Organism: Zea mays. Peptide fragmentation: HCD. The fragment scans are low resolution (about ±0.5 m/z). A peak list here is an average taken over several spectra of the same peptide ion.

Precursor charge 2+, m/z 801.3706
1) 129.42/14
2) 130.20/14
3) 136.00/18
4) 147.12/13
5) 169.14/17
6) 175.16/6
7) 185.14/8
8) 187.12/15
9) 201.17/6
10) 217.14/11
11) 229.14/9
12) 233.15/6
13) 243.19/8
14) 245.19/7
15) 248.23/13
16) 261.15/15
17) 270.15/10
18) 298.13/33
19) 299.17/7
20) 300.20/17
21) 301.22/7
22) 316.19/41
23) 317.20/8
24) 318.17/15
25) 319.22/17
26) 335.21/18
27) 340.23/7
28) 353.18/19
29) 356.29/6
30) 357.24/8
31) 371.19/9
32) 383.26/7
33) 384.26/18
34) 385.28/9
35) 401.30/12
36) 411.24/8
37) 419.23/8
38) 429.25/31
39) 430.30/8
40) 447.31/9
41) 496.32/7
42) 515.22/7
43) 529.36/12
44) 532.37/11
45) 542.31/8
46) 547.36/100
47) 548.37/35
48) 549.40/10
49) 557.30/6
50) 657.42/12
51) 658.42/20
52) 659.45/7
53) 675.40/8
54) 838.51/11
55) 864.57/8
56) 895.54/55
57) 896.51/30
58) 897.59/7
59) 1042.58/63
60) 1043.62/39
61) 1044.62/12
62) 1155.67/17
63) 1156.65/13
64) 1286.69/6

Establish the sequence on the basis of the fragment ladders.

Taking the precursor at m/z 801.3706 with its charge of 2+, we get a neutral mass of 1600.727 Da.

y fragments, read from the C-terminus, starting with one water and one proton (19.018):
y1 147.12: +128.10 = K/Q
y2 248.23: +101.11 = T
y3 319.22: +70.99 = A
y5 547.36: +228.14 = a gap that could be D + L/I, or E + V, or M + P, or N + N
y6 675.40: +128.04 = K/Q
y7 838.51: +163.11 = Y
y8 895.54: +57.03 = G
y9 1042.58: +147.04 = F
y10 1155.67: +113.09 = L/I
y11 1286.69: +131.02 = M
The gap from the last y ion to the whole peptide (MH+) is 315.04, which corresponds to a gap that could be E + W

b series, read from the N-terminus, beginning at a proton (1.007):
b 187.12: +186.11 = a gap that could be W, or A + D, or E + G, or S + V
b 316.19: +129.07 = E
b 447.31: +131.12 = M

Result: {186.11}EMLFGY(K/Q){228.14}AT(K/Q), incomplete where a mass is shown. I and L are not distinguished.

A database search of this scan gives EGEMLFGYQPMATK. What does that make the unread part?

EG accounts for the 186.11 gap (calc. 186.064).
PM accounts for the 228.14 gap (calc. 228.093).
Its calculated mass is 1600.727 Da, and the precursor gives 1600.727.

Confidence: high
Peak identities: 147.12: y1, 248.23: y2, 319.22: y3, 547.36: y5, 675.40: y6, 838.51: y7, 895.54: y8, 1042.58: y9, 1155.67: y10, 1286.69: y11, 187.12: b2, 316.19: b3, 447.31: b4, 130.20: y1-17, 529.36: y5-18, 657.42: y6-18, 658.42: y6-17, 169.14: b2-18, 298.13: b3-18, 429.25: b4-18, 542.31: b5-18, 419.23: a4, 532.37: a5, 136.00: Y immonium, 430.30: b4-18 M+1, 548.37: y5 M+1, 659.45: y6-17 M+1, 896.51: y8 M+1, 1043.62: y9 M+1, 1156.65: y10 M+1